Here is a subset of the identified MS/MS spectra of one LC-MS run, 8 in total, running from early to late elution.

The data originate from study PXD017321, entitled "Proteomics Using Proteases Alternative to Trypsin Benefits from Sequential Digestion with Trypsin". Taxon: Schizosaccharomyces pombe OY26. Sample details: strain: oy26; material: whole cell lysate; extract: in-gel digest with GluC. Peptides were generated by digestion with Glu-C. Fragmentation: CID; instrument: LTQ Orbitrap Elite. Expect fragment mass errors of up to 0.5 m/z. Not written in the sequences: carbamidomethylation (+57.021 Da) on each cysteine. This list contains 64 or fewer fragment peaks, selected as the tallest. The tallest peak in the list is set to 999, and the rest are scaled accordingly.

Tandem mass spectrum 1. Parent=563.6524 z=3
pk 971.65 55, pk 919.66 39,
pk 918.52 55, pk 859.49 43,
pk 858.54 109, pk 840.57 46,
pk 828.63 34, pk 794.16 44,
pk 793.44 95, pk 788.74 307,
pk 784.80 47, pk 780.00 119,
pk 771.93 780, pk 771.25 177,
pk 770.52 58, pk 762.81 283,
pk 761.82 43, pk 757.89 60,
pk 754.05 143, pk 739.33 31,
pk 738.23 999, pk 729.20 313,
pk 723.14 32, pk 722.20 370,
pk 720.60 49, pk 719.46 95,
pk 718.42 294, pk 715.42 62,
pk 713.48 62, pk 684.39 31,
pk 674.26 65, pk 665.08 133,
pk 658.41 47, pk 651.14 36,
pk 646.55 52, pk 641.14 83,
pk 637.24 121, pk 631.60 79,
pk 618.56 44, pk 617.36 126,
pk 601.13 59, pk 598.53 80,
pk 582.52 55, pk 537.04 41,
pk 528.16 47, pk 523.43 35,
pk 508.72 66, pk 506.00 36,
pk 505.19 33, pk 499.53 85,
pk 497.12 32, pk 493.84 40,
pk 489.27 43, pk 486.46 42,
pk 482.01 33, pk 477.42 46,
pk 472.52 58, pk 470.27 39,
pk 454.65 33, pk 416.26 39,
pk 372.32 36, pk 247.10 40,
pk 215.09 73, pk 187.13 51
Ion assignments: 187.13 is a2, 215.09 is b2, 247.10 is y2, 416.26 is y8^2+, 489.27 is y5, 537.04 is b10^2+, 617.36 is y6, 618.56 is y6 isotope, 637.24 is y12^2+, 658.41 is b6, 665.08 is b13^2+, 718.42 is y7, 719.46 is y7 isotope, 722.20 is b14^2+, 738.23 is y14^2+, 762.81 is b15-H2O^2+ or b15-NH3^2+, 771.93 is b15^2+, 788.74 is y15^2+, 858.54 is b8, 859.49 is b8 isotope, 918.52 is y9, 919.66 is y9 isotope, 971.65 is b9
Candidates: {"ITSDKLLSLTKAGNVE": "very likely"}
Modified residues: none
Matched intensity: 62%
Protein match: Large ribosomal subunit protein P1C (rpp103, Q9UU78)
Residues: 22-37
Precursor neutral mass: 1687.935 Da
Order not fixed by the main ion series: S3-D4, K5-L6, A12-G13

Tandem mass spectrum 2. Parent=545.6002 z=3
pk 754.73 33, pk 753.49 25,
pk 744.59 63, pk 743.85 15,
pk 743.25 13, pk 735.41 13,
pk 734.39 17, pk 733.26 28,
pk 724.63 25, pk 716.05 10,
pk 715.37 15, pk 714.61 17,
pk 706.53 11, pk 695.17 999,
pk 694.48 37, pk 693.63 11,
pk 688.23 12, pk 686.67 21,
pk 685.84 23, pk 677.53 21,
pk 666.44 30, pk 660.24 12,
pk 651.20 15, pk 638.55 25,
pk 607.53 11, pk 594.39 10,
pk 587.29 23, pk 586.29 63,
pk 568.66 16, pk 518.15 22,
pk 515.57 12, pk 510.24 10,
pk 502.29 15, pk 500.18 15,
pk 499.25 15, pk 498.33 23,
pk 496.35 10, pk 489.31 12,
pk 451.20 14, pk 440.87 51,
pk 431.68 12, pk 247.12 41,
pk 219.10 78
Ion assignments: 219.10 is a2, 247.12 is b2, 666.44 is y13^2+, 695.17 is y14^2+
Candidates: {"FVGGSDILASMHKSGE": "very likely"}
Modified residues: none
Matched intensity: 59%
Protein match: Monothiol glutaredoxin-5, mitochondrial (grx5, Q9HDW8)
Residues: 104-119
Precursor neutral mass: 1633.779 Da
Order not fixed by the main ion series: F1-V2, G4-E16

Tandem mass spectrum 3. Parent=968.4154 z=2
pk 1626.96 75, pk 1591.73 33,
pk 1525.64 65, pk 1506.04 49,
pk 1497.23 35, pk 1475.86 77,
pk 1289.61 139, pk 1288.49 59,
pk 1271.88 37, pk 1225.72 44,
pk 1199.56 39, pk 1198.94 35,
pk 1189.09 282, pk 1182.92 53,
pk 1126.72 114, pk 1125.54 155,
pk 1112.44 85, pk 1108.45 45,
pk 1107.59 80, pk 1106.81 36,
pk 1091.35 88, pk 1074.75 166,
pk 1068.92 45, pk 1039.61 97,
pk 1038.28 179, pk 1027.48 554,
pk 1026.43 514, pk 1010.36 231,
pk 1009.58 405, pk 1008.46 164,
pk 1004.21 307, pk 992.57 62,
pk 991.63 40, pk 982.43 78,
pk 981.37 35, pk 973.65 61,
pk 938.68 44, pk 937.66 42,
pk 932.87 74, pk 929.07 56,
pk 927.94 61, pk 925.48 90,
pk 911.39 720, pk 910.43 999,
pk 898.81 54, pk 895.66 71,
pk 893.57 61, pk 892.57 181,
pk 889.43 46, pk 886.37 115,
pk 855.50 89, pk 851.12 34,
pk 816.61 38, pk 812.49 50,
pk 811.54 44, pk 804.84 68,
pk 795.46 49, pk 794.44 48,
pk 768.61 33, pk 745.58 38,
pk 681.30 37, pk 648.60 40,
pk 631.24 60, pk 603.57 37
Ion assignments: 631.24 is b6-NH3, 794.44 is b7-NH3, 795.46 is y7-H2O, 811.54 is b7, 910.43 is y8, 911.39 is y8 isotope, 981.37 is y9, 1008.46 is b10-H2O, 1009.58 is b10-NH3, 1026.43 is b10, 1038.28 is y10, 1107.59 is y11-H2O, 1125.54 is y11, 1126.72 is y11 isotope, 1288.49 is y12
Candidates: {"LANYGEYSGAPTDGQTYE": "very likely"}
Modified residues: none
Matched intensity: 46%
Protein match: Probable ATP-citrate synthase subunit 2 (SPAC22A12.16, O13907)
Residues: 361-378
Precursor neutral mass: 1934.816 Da
Order not fixed by the main ion series: L1-E6, P11-E18

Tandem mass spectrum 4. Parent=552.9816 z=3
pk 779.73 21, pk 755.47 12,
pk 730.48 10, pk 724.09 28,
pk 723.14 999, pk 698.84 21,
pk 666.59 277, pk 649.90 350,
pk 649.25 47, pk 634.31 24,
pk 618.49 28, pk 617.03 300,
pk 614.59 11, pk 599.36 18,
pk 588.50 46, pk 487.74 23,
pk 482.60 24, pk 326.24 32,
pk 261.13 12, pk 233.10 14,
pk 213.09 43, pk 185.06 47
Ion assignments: 185.06 is a2, 213.09 is b2, 326.24 is b3, 588.50 is y10^2+, 599.36 is y5, 617.03 is y11^2+, 666.59 is y12^2+, 723.14 is y13^2+, 730.48 is y6, 779.73 is y14^2+
Candidates: {"VILVGGMTRMPRVVE": "near certain"}
Modified residues: none
Matched intensity: 75%
Protein match: Iron-sulfur cluster biogenesis chaperone, mitochondrial (ssc1, P22774)
Residues: 380-394
Precursor neutral mass: 1655.923 Da
Order not fixed by the main ion series: G6-R9, P11-E15

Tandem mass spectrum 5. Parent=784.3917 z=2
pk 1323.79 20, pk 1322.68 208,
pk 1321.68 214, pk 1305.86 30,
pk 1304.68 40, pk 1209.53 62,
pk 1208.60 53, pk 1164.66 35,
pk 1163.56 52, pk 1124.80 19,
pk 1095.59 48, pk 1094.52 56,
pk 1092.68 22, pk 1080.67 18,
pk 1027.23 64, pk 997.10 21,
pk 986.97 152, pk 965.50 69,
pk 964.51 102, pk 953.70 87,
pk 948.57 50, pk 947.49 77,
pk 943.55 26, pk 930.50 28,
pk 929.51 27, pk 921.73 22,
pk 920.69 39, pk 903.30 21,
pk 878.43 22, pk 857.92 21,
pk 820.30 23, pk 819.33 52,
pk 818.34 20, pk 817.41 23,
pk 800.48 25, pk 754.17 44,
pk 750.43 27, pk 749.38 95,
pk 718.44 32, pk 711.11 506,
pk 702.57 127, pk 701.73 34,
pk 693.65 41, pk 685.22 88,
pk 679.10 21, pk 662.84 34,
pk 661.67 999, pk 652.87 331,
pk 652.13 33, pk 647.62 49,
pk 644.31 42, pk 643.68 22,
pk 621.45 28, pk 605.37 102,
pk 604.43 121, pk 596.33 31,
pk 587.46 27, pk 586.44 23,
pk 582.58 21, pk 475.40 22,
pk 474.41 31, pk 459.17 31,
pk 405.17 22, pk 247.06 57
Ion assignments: 247.06 is y2, 405.17 is b3, 459.17 is b4-NH3, 474.41 is y4, 586.44 is b5-H2O, 604.43 is b5, 621.45 is y5, 749.38 is y6, 750.43 is y6 isotope, 819.33 is b7, 820.30 is b7 isotope, 929.51 is b8-H2O, 930.50 is b8-NH3, 964.51 is y8, 965.50 is y8 isotope, 1092.68 is y9, 1094.52 is b9, 1095.59 is b9 isotope, 1163.56 is y10, 1164.66 is y10 isotope, 1208.60 is b10, 1304.68 is b11-NH3, 1305.86 is b11-NH3 isotope, 1321.68 is b11, 1322.68 is b11 isotope
Candidates: {"QIYAQSQQFNIVE": "near certain"}
Modified residues: none
Matched intensity: 31%
Protein match: Uncharacterized protein C553.10 (SPCC553.10, O74947)
Residues: 100-112
Precursor neutral mass: 1566.769 Da
Order not fixed by the main ion series: Q1-Y3, S6-Q7, V12-E13

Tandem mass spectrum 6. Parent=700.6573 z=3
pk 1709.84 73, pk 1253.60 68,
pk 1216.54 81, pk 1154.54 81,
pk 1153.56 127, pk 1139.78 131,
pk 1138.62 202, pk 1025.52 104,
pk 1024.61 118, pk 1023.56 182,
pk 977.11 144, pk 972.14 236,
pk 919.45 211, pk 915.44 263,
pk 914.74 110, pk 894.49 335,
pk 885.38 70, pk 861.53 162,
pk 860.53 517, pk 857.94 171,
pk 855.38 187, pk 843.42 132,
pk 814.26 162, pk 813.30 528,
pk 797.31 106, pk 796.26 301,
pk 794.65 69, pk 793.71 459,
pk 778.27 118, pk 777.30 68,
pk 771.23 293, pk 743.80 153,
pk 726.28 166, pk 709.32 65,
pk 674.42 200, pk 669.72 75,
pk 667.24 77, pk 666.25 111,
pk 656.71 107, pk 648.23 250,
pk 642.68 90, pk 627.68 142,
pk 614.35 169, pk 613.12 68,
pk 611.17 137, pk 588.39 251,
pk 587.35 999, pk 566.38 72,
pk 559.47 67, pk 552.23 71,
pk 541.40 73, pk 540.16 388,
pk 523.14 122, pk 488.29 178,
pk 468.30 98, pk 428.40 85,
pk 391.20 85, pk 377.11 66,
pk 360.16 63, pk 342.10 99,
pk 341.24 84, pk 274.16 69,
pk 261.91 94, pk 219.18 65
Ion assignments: 391.20 is y3, 552.23 is b11^2+, 611.17 is y5, 614.35 is b6, 743.80 is y13^2+, 771.23 is y6, 855.38 is b16^2+, 885.38 is y16-H2O^2+, 894.49 is y16^2+, 919.45 is b17^2+, 977.11 is b18^2+, 1216.54 is b12, 1709.84 is b16
Candidates: {"AIQPGFTSGEDLICGYKDE": "very likely"}
Modified residues: only the fixed ones
Matched intensity: 19%
Protein match: tRNA-aminoacylation cofactor arc1 (SPAC30C2.04, Q9P6K7)
Residues: 404-422
Precursor neutral mass: 2098.950 Da
Order not fixed by the main ion series: A1-Q3, P4-F6, T7-D11, G15-Y16

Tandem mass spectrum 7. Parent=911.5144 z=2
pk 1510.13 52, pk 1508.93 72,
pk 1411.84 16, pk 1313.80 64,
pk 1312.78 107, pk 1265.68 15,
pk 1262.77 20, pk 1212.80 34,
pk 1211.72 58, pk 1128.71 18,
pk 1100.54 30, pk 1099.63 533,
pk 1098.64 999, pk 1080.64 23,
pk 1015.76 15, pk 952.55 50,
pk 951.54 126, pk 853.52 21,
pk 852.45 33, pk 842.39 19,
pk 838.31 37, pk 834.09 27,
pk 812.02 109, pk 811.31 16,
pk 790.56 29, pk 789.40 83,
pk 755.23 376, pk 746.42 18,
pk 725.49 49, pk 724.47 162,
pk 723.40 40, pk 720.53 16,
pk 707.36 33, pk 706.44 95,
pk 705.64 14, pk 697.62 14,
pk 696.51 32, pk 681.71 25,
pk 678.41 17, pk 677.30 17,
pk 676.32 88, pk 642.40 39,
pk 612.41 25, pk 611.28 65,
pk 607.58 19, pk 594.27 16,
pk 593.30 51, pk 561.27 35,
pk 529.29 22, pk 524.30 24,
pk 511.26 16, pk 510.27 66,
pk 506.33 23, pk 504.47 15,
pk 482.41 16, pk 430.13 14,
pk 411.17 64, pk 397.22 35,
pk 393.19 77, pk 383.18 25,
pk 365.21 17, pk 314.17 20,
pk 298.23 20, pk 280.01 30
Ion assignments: 314.17 is b3, 383.18 is a4, 393.19 is b4-H2O, 411.17 is b4, 510.27 is b5, 511.26 is b5 isotope, 561.27 is y5, 593.30 is b6-H2O, 594.27 is b6-H2O isotope, 611.28 is b6, 612.41 is b6 isotope, 676.32 is y6, 677.30 is y6 isotope, 696.51 is a7, 706.44 is b7-H2O, 707.36 is b7-H2O isotope, 724.47 is b7, 725.49 is b7 isotope, 755.23 is y14^2+, 789.40 is y7, 790.56 is y7 isotope, 1080.64 is y10-H2O, 1098.64 is y10, 1099.63 is y10 isotope, 1128.71 is b11-H2O, 1211.72 is y11, 1212.80 is y11 isotope, 1312.78 is y12, 1313.80 is y12 isotope, 1508.93 is y14
Candidates: {"AELPVTIPVIIDGKEVE": "near certain"}
Modified residues: none
Matched intensity: 77%
Protein match: Probable delta-1-pyrroline-5-carboxylate dehydrogenase (SPBC24C6.04, O74766)
Residues: 39-55
Precursor neutral mass: 1821.014 Da
Order not fixed by the main ion series: A1-L3, P8-I10, G13-E17

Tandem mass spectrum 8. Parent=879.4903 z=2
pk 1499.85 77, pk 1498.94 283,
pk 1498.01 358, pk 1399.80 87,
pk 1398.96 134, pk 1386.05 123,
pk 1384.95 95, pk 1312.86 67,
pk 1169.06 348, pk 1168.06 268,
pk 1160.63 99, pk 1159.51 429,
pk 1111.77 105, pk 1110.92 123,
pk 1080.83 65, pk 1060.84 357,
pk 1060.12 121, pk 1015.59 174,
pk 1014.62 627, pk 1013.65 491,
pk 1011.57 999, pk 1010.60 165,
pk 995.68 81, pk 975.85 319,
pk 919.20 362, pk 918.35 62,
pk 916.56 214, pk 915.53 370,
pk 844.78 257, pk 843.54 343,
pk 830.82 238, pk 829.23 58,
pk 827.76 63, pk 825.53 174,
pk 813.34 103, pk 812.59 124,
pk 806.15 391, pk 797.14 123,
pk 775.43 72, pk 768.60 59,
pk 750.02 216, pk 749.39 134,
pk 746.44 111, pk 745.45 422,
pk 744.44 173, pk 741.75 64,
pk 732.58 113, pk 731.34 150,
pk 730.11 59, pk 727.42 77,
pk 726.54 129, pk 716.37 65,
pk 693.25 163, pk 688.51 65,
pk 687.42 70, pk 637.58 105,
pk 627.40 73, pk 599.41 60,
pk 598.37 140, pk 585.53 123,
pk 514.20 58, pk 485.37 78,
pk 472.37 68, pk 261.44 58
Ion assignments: 485.37 is y5-NH3, 716.37 is a7, 726.54 is b7-H2O, 744.44 is b7, 745.45 is y7, 746.44 is y7 isotope, 825.53 is b8-H2O, 843.54 is b8, 915.53 is y9, 916.56 is y9 isotope, 995.68 is b10-H2O, 1013.65 is b10, 1014.62 is y10, 1015.59 is y10 isotope, 1398.96 is y14, 1399.80 is y14 isotope, 1498.01 is b15, 1498.94 is b15 isotope
Candidates: {"VIFSPSIVGIDQAGILE": "very likely"}
Modified residues: none
Matched intensity: 37%
Protein match: Actin-like protein arp5 (arp5, Q9Y7X8)
Residues: 601-617
Precursor neutral mass: 1756.966 Da
Order not fixed by the main ion series: V1-F3, S4-I7, G9-I10, D11-I15, L16-E17